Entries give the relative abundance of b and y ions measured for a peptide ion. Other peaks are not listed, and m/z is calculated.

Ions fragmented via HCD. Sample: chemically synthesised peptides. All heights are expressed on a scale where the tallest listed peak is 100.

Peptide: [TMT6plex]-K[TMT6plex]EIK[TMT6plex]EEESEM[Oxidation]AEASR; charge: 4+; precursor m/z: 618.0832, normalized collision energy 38
[175.119, 37%] = y1
[262.151, 5%] = y2
[294.218, 9%] = b1++
[333.188, 41%] = y3
[340.655, 1%] = y6++
[358.739, 29%] = b2++
[396.276, 7%] = b4+++
[415.281, 11%] = b3++
[439.290, 20%] = b5+++
[462.231, 18%] = y4
[482.304, 33%] = b6+++
[525.318, 37%] = b7+++
[533.268, 33%] = y5
[554.329, 25%] = b8+++
[587.428, 3%] = b1
[593.910, 3%] = b4++
[597.343, 100%] = b9+++
[646.355, 20%] = b10+++
[658.431, 3%] = b5++
[670.034, 7%] = b11+++
[680.303, 5%] = y6
[713.048, 8%] = b12+++
[722.953, 3%] = b6++
[765.738, 5%] = b14+++
[787.474, 8%] = b7++
[830.990, 5%] = b8++
[895.511, 11%] = b9++
[1025.420, 1%] = y9

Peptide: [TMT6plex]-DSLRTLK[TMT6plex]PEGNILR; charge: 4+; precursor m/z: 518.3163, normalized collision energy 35
[175.119, 100%] = y1
[345.197, 50%] = b1
[351.211, 38%] = b4++
[399.727, 12%] = y7++
[424.940, 12%] = b7+++
[432.229, 25%] = b2
[500.305, 38%] = b9+++
[519.312, 38%] = b10+++
[557.326, 88%] = b11+++
[572.352, 25%] = y5
[576.023, 88%] = y13+++
[578.356, 38%] = y8++
[595.021, 75%] = b12+++
[632.715, 62%] = b13+++
[634.898, 25%] = y9++
[685.432, 50%] = b8++
[798.447, 50%] = y7
[835.486, 25%] = b11++
[892.028, 12%] = b12++

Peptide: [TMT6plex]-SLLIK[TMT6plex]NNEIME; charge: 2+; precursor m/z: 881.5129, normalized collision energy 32
[279.101, 3%] = y2
[317.202, 10%] = b1
[430.286, 12%] = b2
[507.360, 9%] = b5++
[543.370, 17%] = b3
[564.381, 7%] = b6++
[621.403, 14%] = b7++
[656.454, 11%] = b4
[685.924, 100%] = b8++
[742.466, 63%] = b9++
[807.986, 33%] = b10++
[1013.712, 2%] = b5
[1106.571, 9%] = y7
[1127.755, 1%] = b6
[1219.655, 7%] = y8
[1332.740, 5%] = y9
[1370.841, 2%] = b8
[1445.823, 3%] = y10

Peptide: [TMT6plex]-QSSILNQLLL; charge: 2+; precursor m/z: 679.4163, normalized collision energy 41
[132.102, 1%] = y1
[245.186, 7%] = y2
[358.229, 9%] = b1
[445.261, 7%] = b2
[532.293, 45%] = b3
[645.377, 100%] = b4
[758.461, 62%] = b5
[872.504, 31%] = b6
[1000.562, 20%] = b7
[1113.646, 1%] = b8

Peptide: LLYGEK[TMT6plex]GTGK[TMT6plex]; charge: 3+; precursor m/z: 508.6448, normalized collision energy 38
[227.175, 20%] = b2
[376.276, 7%] = y1
[433.297, 27%] = y2
[474.816, 34%] = y5++
[534.345, 9%] = y3
[539.337, 16%] = y6++
[546.319, 1%] = b8++
[567.848, 83%] = y7++
[591.366, 22%] = y4
[649.379, 100%] = y8++
[705.922, 11%] = y9++

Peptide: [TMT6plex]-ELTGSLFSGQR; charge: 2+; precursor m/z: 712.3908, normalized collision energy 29
[175.119, 63%] = y1
[303.178, 3%] = y2
[359.213, 100%] = b1
[360.199, 10%] = y3
[447.231, 12%] = y4
[472.297, 44%] = b2
[573.345, 23%] = b3
[594.299, 10%] = y5
[630.366, 8%] = b4
[707.383, 5%] = y6
[717.398, 21%] = b5
[794.416, 6%] = y7
[830.482, 26%] = b6
[851.437, 18%] = y8
[952.485, 24%] = y9
[977.551, 18%] = b7
[1064.583, 11%] = b8
[1065.569, 30%] = y10
[1249.663, 8%] = b10

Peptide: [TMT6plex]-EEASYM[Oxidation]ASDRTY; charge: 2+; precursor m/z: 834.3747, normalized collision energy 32
[182.081, 5%] = y1
[283.129, 16%] = y2
[359.213, 42%] = b1
[439.230, 100%] = y3
[488.255, 50%] = b2
[554.257, 8%] = y4
[559.292, 32%] = b3
[641.289, 10%] = y5
[646.325, 38%] = b4
[693.314, 22%] = b10++
[712.326, 22%] = y6
[743.838, 10%] = b11++
[809.388, 40%] = b5
[859.361, 3%] = y7
[956.423, 10%] = b6
[1027.460, 10%] = b7
[1109.457, 5%] = y9
[1114.492, 3%] = b8
[1180.494, 6%] = y10
[1229.519, 13%] = b9
[1309.536, 7%] = y11

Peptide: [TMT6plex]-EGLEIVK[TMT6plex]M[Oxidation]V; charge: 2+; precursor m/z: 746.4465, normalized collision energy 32
[265.122, 2%] = y2
[359.213, 59%] = b1
[416.234, 20%] = b2
[529.318, 29%] = b3
[614.389, 100%] = b7++
[622.380, 23%] = y3
[658.361, 58%] = b4
[687.907, 37%] = b8++
[721.448, 16%] = y4
[771.445, 37%] = b5
[834.532, 13%] = y5
[870.513, 29%] = b6
[963.575, 7%] = y6
[1133.680, 11%] = y8

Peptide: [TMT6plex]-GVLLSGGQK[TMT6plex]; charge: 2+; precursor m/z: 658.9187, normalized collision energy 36
[287.192, 33%] = b1
[376.276, 38%] = y1
[386.260, 80%] = b2
[499.344, 92%] = b3
[504.334, 10%] = y2
[561.356, 14%] = y3
[612.428, 66%] = b4
[618.377, 47%] = y4
[699.460, 32%] = b5
[705.409, 100%] = y5
[756.482, 11%] = b6
[813.503, 10%] = b7
[818.493, 63%] = y6
[931.577, 56%] = y7
[941.562, 20%] = b8
[1030.646, 12%] = y8

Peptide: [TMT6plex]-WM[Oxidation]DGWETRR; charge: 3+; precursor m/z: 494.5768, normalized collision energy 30
[175.119, 15%] = y1
[216.638, 19%] = y3++
[281.159, 2%] = y4++
[374.198, 2%] = y5++
[402.709, 100%] = y6++
[416.250, 4%] = b1
[432.268, 3%] = y3
[460.223, 1%] = y7++
[561.310, 4%] = y4
[563.285, 2%] = b2
[654.306, 3%] = b8++
[678.312, 16%] = b3
[735.333, 6%] = b4
[804.411, 2%] = y6
[921.413, 1%] = b5
[1050.455, 2%] = b6

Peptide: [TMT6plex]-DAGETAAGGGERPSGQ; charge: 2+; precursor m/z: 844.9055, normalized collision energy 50
[147.076, 18%] = y1
[204.098, 16%] = y2
[291.130, 10%] = y3
[345.197, 100%] = b1
[388.183, 30%] = y4
[416.234, 17%] = b2
[473.256, 13%] = b3
[544.284, 7%] = y5
[602.298, 26%] = b4
[703.346, 18%] = b5
[730.348, 3%] = y7
[774.383, 10%] = b6
[787.369, 4%] = y8
[844.391, 3%] = y9
[845.420, 4%] = b7
[902.442, 4%] = b8
[915.428, 3%] = y10
[959.463, 6%] = b9
[986.465, 2%] = y11
[1087.513, 3%] = y12
[1216.555, 6%] = y13
[1344.614, 5%] = y15